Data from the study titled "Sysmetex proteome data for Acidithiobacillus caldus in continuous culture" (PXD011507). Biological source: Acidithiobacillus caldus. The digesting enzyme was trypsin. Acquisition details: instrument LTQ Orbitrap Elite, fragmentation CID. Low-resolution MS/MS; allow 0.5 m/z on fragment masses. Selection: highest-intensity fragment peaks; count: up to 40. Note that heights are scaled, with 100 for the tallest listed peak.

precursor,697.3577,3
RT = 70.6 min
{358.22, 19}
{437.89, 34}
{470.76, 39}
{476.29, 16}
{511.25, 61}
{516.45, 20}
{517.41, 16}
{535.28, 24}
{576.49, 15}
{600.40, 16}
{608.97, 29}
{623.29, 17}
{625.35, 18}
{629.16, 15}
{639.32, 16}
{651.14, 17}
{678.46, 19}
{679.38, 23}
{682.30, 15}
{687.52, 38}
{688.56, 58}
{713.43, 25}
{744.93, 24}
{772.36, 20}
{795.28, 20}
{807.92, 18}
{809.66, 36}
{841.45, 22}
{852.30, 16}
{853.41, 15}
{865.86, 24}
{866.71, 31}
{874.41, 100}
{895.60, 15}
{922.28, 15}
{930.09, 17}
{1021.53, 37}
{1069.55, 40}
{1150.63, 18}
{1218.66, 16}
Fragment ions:
476.29	y4
874.41	y8
437.89	y8 2+
1021.53	y9 +F
511.25	y9 2+
1150.63	y10 +E
625.35	y11 2+ +V
713.43	b8
841.45	b10 +GA
470.76	b11 2+ +V
1069.55	b12 +E
535.28	b12 2+
608.97	b13 2+ +F
772.36	b16 2+ +PMV
807.92	b17 2+ +A
865.86	b18 2+ +D
922.28	b19 2+ +L
Shortlist:
1) TPESAGGIGAVEFPMVADLTK (prob. 0.90)
Elemental formula: C92H148N22O31S
Calculated mass: 2089.0402 Da
Error: +5.3 ppm
Backbone bonds with an ion: 9 of 20